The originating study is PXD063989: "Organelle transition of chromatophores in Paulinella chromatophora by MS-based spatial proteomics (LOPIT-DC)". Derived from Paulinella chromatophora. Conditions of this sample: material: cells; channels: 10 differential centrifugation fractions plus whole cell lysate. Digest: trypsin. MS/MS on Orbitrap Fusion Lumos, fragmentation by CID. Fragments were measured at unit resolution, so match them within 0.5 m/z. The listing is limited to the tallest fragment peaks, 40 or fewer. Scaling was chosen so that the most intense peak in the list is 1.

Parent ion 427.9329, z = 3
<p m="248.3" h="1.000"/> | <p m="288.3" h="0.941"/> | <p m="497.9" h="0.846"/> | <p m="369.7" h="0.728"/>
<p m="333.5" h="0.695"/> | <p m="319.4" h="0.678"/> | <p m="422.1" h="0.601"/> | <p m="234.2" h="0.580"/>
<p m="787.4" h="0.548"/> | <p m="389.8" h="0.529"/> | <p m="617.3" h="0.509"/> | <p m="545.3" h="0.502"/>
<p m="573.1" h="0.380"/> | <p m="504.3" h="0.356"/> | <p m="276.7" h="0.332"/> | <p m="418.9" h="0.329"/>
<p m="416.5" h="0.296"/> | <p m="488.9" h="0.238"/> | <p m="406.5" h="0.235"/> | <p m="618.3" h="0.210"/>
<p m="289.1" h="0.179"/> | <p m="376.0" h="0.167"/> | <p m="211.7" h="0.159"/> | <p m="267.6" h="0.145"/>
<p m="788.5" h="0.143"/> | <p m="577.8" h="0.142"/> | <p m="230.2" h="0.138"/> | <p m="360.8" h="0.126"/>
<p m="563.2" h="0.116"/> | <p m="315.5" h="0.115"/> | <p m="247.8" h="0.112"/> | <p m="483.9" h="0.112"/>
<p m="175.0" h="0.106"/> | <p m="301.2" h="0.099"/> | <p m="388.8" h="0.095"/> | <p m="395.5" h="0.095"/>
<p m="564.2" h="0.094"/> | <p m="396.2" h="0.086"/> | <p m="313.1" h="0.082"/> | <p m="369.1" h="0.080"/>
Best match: HK[TMT6plex]GLISEIR (prob. 0.99)
Modifications: a TMT 6/10/11-plex tag on K2
Molecular formula: C54[13C]4H101N16[15N]O15
Precursor mass error: +0.1 ppm
Share of listed intensity explained: 58%
Bond coverage: 7 of 8
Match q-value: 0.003
Neutral mass: 1280.777 Da
Residues the ladder does not order: S6-E7
Labelled peaks: 175.0 = y1 | 248.3 = b2++ | 276.7 = b3++ | 288.3 = y2 | 333.5 = b4++ | 389.8 = b5++ | 422.1 = prec-H2O+++ | 488.9 = b7-H2O++ | 497.9 = b7++ | 504.3 = y4 | 573.1 = y8++ | 617.3 = y5 | 618.3 = y5 iso1 | 787.4 = y7 | 788.5 = y7 iso1